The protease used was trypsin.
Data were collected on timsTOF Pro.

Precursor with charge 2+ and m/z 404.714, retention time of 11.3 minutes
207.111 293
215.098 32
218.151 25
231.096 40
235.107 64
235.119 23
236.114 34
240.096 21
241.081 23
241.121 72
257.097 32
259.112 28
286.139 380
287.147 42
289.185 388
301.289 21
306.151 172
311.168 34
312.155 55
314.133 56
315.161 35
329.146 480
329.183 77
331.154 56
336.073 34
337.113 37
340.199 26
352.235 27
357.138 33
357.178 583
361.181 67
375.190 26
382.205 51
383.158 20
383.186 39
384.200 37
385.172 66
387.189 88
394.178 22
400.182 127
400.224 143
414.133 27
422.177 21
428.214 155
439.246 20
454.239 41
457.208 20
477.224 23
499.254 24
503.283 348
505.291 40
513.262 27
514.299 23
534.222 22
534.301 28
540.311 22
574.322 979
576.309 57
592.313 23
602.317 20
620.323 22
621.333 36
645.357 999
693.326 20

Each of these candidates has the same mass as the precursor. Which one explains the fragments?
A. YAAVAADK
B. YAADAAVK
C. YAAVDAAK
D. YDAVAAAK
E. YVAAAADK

Candidate C.

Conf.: confident, 98%
Matched peaks: 207.11 a2, 218.15 y2, 235.11 b2, 286.14 internal AVD, 289.19 y3, 357.18 internal AAVD, 387.19 y4-NH3, 503.28 y5, 574.32 y6, 645.36 y7